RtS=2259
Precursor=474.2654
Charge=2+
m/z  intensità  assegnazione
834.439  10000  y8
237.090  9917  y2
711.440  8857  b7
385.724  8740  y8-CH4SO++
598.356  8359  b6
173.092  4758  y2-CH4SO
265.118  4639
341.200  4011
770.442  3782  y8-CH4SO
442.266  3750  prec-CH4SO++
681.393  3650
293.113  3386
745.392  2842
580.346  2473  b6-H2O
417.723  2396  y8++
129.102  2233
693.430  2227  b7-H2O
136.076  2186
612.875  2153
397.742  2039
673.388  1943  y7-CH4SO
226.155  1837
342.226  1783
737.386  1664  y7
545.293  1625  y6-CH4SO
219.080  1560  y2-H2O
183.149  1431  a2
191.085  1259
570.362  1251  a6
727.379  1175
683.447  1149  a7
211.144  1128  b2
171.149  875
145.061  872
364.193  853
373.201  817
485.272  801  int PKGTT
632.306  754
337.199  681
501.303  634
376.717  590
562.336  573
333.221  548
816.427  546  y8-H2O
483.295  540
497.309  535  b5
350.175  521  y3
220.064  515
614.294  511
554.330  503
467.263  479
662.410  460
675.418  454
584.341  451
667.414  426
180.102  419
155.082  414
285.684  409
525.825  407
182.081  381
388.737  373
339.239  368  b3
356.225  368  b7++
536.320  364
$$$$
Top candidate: IPKGTTIM(+15.99)A
Est. probability: 99%
PTMs: oxidation on M8 | Error: +0.5 ppm | Bonds covered: 6 of 8 | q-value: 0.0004 | Protein match: Cytochrome P450 2C8 (CYP2C8, P10632) | Protein positions: 381-389 | Protein's organism: Homo sapiens | Order not shown by the fragments: G4-T5, M8-A9

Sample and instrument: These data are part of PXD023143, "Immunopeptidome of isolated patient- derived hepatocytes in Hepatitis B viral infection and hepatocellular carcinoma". Sample from Homo sapiens. Sample details: extract: HLA-I bound peptides (immunoprecipitation). The analysis was done without digesting the sample with a protease. These are HCD spectra acquired on Orbitrap Fusion Lumos.